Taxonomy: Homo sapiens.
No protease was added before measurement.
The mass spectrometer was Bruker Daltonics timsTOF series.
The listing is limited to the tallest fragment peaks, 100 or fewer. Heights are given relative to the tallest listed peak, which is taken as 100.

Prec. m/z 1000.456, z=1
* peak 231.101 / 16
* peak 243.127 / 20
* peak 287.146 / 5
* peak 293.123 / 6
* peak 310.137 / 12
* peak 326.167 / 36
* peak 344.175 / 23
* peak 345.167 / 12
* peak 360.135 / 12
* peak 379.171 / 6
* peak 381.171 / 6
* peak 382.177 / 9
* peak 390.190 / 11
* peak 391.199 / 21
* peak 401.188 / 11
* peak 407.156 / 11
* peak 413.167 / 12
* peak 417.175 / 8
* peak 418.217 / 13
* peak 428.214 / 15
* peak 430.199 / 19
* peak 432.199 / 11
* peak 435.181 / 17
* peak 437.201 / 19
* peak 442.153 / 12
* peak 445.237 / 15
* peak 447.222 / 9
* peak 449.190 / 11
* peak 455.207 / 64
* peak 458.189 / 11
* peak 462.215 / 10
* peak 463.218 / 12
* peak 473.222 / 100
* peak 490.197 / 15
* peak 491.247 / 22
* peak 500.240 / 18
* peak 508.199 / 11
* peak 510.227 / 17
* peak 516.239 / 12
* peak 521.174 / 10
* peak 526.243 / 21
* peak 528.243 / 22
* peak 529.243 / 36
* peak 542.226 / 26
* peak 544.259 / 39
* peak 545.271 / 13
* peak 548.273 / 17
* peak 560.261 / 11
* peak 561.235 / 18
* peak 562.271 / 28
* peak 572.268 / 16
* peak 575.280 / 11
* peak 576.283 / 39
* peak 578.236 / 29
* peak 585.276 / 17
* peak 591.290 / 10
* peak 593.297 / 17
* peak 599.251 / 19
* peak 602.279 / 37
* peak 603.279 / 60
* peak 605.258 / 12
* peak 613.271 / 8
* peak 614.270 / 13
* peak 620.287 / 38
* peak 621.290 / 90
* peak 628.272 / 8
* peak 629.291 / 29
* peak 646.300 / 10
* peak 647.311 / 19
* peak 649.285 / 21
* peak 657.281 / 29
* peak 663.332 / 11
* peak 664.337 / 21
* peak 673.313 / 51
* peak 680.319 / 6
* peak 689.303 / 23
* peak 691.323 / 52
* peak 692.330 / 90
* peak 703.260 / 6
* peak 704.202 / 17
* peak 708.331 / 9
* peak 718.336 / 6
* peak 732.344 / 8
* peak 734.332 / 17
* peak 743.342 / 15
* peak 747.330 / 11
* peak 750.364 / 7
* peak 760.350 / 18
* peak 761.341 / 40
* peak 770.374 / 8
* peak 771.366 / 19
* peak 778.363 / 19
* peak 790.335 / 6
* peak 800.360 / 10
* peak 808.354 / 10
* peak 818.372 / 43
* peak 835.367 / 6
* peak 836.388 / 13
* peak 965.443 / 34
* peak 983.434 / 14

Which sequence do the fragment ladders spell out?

The 1+ precursor ion, m/z 1000.456, has neutral mass 999.449 Da.

y ladder, starting at 19.018 for water plus a proton, read from the C-terminus:
y? 310.137: +291.119 = a gap (could be Q + Y, in either order)
y? 381.171: +71.034 = A
y? 528.243: +147.072 = F
y? 657.281: +129.038 = E
y? 770.374: +113.093 = L/I
Taking the last y ion from MH+ leaves 230.08 = a gap (could be E + T, in either order)

b ladder as read from the N-terminus, with a proton (1.007) as the base:
b2 231.101: +230.094 = a gap (could be E + T, or M + V, in either order)
b3 344.175: +113.074 = L/I
b4 473.222: +129.047 = E
b5 620.287: +147.065 = F
b6 691.323: +71.036 = A
b7 778.363: +87.040 = S
b8 835.367: +57.004 = G
Remaining mass between the last b ion and MH+ - H2O: 147.08 = F

The steps fix [230.094 Da]LEFASGF, where a mass stands for residues that they leave open. L is written for L/I.

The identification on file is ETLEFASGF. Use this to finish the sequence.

230.094: ET, 230.090 by calculation
Whole peptide: calculated 999.455 Da, measured 999.449.

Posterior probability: 99%
Fragment assignments: 231.101: b2; 310.137: y3; 344.175: b3; 381.171: y4; 435.181: internal-EFAS; 455.207: b4-H2O; 473.222: b4; 491.247: internal-TLEF; 510.227: y5-H2O; 528.243: y5; 602.279: b5-H2O; 620.287: b5; 657.281: y6; 663.332: a6; 673.313: b6-H2O; 691.323: b6; 750.364: a7; 760.350: b7-H2O; 770.374: y7; 778.363: b7; 835.367: b8; 983.434: precursor-NH3